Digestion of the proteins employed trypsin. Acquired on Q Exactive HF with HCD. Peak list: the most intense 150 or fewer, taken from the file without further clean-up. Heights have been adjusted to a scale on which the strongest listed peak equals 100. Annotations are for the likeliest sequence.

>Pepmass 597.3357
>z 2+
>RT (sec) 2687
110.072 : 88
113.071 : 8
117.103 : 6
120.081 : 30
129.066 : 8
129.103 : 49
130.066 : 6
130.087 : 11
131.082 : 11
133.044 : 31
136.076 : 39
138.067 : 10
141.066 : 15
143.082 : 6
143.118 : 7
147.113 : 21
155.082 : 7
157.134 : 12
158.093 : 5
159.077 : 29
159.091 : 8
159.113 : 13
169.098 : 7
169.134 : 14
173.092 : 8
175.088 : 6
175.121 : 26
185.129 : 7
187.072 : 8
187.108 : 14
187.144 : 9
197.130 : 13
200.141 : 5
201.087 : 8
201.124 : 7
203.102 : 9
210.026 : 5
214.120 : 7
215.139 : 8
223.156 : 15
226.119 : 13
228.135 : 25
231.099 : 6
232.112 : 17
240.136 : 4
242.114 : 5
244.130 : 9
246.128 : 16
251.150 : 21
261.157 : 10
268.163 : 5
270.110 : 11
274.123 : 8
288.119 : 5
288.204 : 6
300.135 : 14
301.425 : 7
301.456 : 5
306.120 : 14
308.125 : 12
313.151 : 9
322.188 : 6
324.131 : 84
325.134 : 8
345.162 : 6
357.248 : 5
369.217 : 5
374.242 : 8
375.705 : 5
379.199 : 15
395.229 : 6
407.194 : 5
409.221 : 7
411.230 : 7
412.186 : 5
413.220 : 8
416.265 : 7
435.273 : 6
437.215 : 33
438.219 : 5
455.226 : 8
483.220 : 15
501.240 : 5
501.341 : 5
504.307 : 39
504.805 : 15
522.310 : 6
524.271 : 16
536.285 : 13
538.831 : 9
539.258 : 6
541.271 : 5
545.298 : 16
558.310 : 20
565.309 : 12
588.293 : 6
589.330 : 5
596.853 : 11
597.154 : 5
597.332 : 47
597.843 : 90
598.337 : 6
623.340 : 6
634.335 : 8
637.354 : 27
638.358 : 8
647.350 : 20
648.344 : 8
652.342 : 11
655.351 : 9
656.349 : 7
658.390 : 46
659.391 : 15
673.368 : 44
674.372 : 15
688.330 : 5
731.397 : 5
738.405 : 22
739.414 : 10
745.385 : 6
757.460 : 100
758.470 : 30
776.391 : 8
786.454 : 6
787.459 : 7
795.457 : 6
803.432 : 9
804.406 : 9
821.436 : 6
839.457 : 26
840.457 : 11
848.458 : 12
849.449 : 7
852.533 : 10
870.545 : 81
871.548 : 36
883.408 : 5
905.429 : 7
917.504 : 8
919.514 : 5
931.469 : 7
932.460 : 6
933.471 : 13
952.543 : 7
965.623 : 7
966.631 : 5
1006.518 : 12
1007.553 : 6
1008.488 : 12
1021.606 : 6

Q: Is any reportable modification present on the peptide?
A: None.

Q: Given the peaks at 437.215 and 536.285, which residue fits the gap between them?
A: Difference 99.070, in line with valine (V) (residue mass 99.068).

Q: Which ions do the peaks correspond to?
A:
175.121	y1
288.204	y2
416.265	y3
658.390	y5
757.460	y6
870.545	y7
504.307	y8^2+
187.072	b2
324.131	b3
437.215	b4
536.285	b5
158.093	y1-NH3
852.533	y7-H2O
306.120	b3-H2O
159.077	a2
409.221	a4
322.188	int. AHL
110.072	imm H
325.134	b3 M+1
438.219	b4 M+1
504.805	y8^2+ M+1
659.391	y5 M+1
758.470	y6 M+1
871.548	y7 M+1

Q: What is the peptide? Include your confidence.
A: DAHLVLEQLR
Estimated probability: 0.99
Other candidates: n/a

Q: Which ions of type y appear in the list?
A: y1, y2, y3, y5, y6, y7 and y8.

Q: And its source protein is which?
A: Myosin-11a isoform X1 (myh11a, A0A8M9QFE6), residues 698 to 707.

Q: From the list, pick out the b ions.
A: b2, b3, b4 and b5.

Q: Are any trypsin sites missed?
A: Missed cleavages: none.